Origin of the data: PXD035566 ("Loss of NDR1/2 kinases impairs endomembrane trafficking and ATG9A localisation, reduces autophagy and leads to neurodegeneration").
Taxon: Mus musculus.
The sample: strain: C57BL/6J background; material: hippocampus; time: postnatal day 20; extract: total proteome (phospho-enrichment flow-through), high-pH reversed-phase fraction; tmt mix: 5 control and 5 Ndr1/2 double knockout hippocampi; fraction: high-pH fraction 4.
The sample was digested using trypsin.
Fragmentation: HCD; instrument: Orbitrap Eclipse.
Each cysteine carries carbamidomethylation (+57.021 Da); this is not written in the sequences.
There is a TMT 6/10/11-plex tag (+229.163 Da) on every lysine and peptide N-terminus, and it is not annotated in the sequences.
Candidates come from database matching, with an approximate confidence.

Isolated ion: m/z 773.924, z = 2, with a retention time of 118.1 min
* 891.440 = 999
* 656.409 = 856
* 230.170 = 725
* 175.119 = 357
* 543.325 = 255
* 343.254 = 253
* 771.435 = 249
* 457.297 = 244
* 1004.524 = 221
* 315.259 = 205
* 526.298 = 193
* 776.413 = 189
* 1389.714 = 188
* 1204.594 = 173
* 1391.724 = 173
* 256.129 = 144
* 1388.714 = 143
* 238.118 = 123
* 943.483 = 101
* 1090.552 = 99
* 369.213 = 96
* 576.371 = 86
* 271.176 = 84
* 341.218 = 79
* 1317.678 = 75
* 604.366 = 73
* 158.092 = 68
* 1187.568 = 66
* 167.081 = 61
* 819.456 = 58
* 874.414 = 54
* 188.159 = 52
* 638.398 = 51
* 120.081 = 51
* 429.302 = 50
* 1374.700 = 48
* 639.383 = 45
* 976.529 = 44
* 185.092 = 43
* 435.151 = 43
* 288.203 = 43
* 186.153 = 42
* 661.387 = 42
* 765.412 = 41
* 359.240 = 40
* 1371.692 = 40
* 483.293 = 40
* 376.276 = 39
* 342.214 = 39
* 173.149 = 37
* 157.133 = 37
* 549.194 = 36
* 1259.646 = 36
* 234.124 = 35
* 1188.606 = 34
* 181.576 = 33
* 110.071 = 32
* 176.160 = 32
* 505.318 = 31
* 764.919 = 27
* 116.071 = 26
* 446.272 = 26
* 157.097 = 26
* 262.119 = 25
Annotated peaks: y1 175.119 | y2 288.203 | y3 359.240 | y4 446.272 | y5 543.325 | y6 656.409 | y7 771.435 | y9 943.483 | y10 1090.552 | y11 1204.594 | b1 343.254 | b2 457.297 | b3 604.366 | b4 661.387 | b5 776.413 | b6 891.440 | b7 1004.524 | b9 1188.606 | b10 1259.646 | y1-NH3 158.092 | y2-NH3 271.176 | y3-NH3 342.214 | y5-NH3 526.298 | y6-H2O 638.398 | y6-NH3 639.383 | y11-NH3 1187.568 | b6-NH3 874.414 | a1 315.259 | a2 429.302 | a3 576.371 | a7 976.529 | precursor-H2O++ 764.919 | precursor-NH3++ 765.412 | internal PS-CO 157.097 | internal PS-H2O 167.081 | internal PS 185.092 | internal NF-CO 234.124 | internal PSA-H2O 238.118 | internal PSA 256.129 | internal NF 262.119 | internal IPSA 369.213 | internal FGDD 435.151 | immonium F 120.081 | intact tag 230.170
Best candidate: LNFGDDIPSALR, probability 0.99
Mods: only the fixed ones
Theoretical neutral mass: 1545.8354 Da
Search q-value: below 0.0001
Species: Mus musculus
Precursor neutral mass: 1545.833 Da